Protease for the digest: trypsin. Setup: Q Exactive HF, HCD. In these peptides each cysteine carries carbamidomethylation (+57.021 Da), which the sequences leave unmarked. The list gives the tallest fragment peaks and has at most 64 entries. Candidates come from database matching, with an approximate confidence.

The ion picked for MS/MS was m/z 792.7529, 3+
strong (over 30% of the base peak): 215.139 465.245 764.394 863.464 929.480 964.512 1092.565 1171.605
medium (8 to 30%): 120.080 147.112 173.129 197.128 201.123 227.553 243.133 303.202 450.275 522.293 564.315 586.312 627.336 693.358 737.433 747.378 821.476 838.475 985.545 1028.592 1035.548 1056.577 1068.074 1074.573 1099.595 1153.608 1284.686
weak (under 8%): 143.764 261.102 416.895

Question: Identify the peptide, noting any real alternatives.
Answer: ELPLRQTFADIGATVAENFGVK (99%)

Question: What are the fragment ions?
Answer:
147.112  y1 +K
303.202  y3 +GV
450.275  y4 +F
564.315  y5 +N
693.358  y6 +E
764.394  y7 +A
863.464  y8 +V
964.512  y9 +T
1035.548  y10 +A
1092.565  y11 +G
243.133  b2 +EL
737.433  b6
838.475  b7 +T
985.545  b8 +F
1056.577  b9 +A
1171.605  b10 +D
586.312  b10 2+
1284.686  b11 +I
747.378  y7-NH3
1074.573  y11-H2O
1153.608  b10-H2O
215.139  a2
1028.592  a9
173.129  internal TV-CO
201.123  internal TV
120.080  immonium F